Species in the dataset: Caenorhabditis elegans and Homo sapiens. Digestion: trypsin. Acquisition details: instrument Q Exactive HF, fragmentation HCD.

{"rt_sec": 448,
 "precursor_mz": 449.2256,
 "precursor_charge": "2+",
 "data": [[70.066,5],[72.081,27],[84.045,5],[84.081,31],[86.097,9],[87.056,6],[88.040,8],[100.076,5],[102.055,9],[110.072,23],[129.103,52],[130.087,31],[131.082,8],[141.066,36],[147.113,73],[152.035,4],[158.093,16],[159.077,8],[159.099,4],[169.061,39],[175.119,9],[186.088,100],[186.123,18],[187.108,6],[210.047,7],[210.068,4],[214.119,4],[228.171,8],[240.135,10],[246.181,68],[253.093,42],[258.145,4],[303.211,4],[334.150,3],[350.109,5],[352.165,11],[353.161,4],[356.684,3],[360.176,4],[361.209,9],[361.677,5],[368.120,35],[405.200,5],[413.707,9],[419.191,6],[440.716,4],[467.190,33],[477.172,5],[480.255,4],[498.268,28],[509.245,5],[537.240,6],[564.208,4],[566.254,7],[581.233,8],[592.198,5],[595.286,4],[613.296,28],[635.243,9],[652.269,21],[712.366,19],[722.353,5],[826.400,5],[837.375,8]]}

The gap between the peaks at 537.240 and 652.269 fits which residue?
Gap 115.029: aspartate (D), residue mass 115.027.

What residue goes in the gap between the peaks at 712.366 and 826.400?
Spacing 114.034 -> asparagine (N), residue mass 114.043.

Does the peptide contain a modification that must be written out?
No modifications to list.

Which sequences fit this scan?
  ANVDHDVK (0.99)

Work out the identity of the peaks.
72.08: imm V; 84.08: imm K-NH3; 87.06: imm N; 88.04: imm D; 110.07: imm H; 129.10: y1-H2O; 130.09: y1-NH3; 147.11: y1; 158.09: a2; 169.06: b2-NH3; 186.09: b2; 186.12: int. NV-CO; 214.12: int. NV; 228.17: y2-H2O; 246.18: y2; 253.09: int. DH; 352.17: int. VDH; 356.68: y6^2+; 361.21: y3; 368.12: int. DHD; 413.71: y7^2+; 440.72: parent-NH3^2+; 467.19: int. VDHD; 480.26: y4-H2O; 498.27: y4; 509.25: a5; 537.24: b5; 595.29: y5-H2O; 613.30: y5; 635.24: b6-NH3; 652.27: b6; 712.37: y6; 826.40: y7